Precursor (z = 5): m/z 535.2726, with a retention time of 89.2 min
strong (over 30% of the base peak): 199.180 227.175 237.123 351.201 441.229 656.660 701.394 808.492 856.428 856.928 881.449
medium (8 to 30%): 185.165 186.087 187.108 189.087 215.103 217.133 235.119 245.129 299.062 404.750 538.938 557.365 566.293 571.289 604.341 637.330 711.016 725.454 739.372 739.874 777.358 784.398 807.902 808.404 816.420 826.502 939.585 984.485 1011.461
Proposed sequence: IIVDTYGGAAPHGGGAFSGKDPSKVDR
Match confidence: 0.90
Modified residues: none
Theoretical neutral mass: 2671.3354 Da
Precursor error: -3.3 ppm
Share of listed intensity explained: 58%
Bonds covered: 9 of 26
Order taken from the database: V3-T5, G7-A10, G13-K20, S23-R27
Fragment matches: [(604.341, "y5"), (701.394, "y6"), (351.201, "y6^2"), (816.420, "y7"), (739.372, "y15^2"), (807.902, "y16^2"), (538.938, "y16^3"), (856.428, "y17^2"), (571.289, "y17^3"), (984.485, "y21^2"), (656.660, "y21^3"), (711.016, "y22^3"), (227.175, "b2"), (199.180, "a2"), (186.087, "int. GGA"), (187.108, "int. VD-CO"), (215.103, "int. VD"), (235.119, "int. PH"), (739.874, "y15^2 iso1"), (808.404, "y16^2 iso1"), (856.928, "y17^2 iso1")]

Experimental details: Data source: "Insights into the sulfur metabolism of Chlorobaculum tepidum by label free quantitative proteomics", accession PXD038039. Origin (species): Chlorobaculum tepidum TLS. Recorded for this sample: material: whole cell lysate; time: 20 hours post incubation. Proteolytic enzyme: trypsin. Precursor fragmentation: HCD.